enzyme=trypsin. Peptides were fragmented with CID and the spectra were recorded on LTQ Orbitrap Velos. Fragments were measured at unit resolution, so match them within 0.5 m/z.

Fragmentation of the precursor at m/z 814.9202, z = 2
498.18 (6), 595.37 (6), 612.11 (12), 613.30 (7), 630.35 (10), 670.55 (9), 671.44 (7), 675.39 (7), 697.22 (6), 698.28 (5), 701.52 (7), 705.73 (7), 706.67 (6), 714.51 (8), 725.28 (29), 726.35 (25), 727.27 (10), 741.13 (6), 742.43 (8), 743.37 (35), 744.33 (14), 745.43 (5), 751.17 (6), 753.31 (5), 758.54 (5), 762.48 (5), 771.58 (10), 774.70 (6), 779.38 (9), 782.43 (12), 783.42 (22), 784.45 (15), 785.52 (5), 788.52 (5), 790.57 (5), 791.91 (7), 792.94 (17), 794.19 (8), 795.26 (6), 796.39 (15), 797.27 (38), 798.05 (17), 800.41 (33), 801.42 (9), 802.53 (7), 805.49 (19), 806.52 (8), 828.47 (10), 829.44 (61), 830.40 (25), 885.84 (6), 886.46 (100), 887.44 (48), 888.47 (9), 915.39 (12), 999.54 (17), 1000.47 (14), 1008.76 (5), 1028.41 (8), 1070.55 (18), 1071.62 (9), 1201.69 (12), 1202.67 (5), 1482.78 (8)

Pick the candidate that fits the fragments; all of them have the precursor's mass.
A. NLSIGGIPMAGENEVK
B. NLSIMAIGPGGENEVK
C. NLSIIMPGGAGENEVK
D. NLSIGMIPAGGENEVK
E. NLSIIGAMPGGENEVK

B, i.e. NLSIMAIGPGGENEVK.

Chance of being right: 0.99
Fragment assignments:
630.35: b6
675.39: y6
701.52: y14++
714.51: y7-H2O
725.28: b7-H2O
743.37: b7
744.33: b7 iso1
782.43: b8-H2O
783.42: b8-NH3
800.41: b8
801.42: b8 iso1
829.44: y8
830.40: y8 iso1
886.46: y9
887.44: y9 iso1
999.54: y10
1000.47: y10 iso1
1070.55: y11
1071.62: y11 iso1
1201.69: y12
1202.67: y12 iso1
1482.78: b15